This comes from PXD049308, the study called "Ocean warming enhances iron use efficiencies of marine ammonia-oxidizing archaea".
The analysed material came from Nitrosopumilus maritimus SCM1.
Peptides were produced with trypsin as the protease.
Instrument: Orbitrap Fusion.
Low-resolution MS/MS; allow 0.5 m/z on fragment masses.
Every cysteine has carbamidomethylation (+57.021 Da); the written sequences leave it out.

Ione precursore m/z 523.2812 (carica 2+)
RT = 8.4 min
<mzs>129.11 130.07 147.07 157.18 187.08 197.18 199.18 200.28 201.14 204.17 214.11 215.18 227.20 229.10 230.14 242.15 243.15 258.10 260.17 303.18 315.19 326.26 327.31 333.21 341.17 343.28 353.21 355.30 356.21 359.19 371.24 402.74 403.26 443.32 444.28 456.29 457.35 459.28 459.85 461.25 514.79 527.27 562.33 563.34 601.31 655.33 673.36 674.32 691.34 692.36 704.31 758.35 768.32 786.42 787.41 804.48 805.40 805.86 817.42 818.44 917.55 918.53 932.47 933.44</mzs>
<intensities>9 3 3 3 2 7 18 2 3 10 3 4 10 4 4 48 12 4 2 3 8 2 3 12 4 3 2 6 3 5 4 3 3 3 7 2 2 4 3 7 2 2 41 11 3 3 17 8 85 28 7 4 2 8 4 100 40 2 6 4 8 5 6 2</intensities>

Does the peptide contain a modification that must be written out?
None to report.

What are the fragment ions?
y1 at 147.07; y2 at 204.17; y3 at 333.21; y4 at 461.25; y5 at 562.33; y6 at 691.34; y7 at 804.48; y7++ at 402.74; y8 at 917.55; y8++ at 459.28; b2 at 129.11; b3 at 242.15; b4 at 355.30; y3-H2O at 315.19; y4-H2O at 443.32; y4-NH3 at 444.28; y6-H2O at 673.36; y7-H2O at 786.42; a3 at 214.11; a4 at 327.31; a5 at 456.29; y5 M+1 at 563.34; y6 M+1 at 692.36; y7 M+1 at 805.40; y8 M+1 at 918.53

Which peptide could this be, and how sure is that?
GAILETQEGK 99%

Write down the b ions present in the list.
b2, b3 and b4.